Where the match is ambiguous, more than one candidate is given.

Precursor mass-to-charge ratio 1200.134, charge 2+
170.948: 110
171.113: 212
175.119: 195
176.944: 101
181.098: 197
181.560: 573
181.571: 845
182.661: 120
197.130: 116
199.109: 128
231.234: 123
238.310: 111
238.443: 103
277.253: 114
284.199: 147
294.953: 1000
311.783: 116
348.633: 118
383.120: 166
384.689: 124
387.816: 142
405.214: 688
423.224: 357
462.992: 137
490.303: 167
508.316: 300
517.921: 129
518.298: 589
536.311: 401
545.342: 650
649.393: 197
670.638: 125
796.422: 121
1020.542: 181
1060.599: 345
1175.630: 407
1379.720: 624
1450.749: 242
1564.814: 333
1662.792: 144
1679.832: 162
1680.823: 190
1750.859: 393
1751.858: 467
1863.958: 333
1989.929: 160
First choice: [Gln->pyro-Glu]-QLPTILADNAGFDSSELVSK[Acetyl]LR
Estimated probability: 0.99
Other candidates: none found
PTMs: cyclisation to pyroglutamate on the N-terminus and acetylation on K20
Formula: C106H171N27O36
Share of listed intensity explained: 63%
Protein: T-complex protein 1 subunit beta (CCT2, P39076)
Position in protein: 439-460
Species: Saccharomyces cerevisiae
Observed mass: 2398.253 Da
Order taken from the database: Q1-T4, G11-F12, S14-V18, S19-L21
Fragment matches:
| m/z | ion |
|---|---|
| 171.113 | internal-PT-CO |
| 175.119 | y1 |
| 181.098 | internal-PT-H2O |
| 197.130 | a2 |
| 199.109 | internal-PT |
| 284.199 | internal-K[Acetyl]L |
| 405.214 | b4-H2O |
| 423.224 | b4 |
| 508.316 | a5 |
| 518.298 | b5-H2O |
| 536.311 | b5 |
| 545.342 | y4 |
| 649.393 | b6 |
| 1020.542 | b10 |
| 1060.599 | y9 |
| 1175.630 | y10 |
| 1379.720 | y12 |
| 1450.749 | y13 |
| 1564.814 | y14 |
| 1662.792 | y15-NH3 |
| 1679.832 | y15 |
| 1680.823 | y15 iso1 |
| 1750.859 | y16 |
| 1751.858 | y16 iso1 |
| 1863.958 | y17 |

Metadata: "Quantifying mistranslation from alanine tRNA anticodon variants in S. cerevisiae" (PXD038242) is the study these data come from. The sample was sourced from Saccharomyces cerevisiae. Sample details: material: cells; medium: medium lacking leucine and uracil. Protein cleavage by trypsin. Fragment spectra were generated by HCD and measured on Orbitrap Eclipse.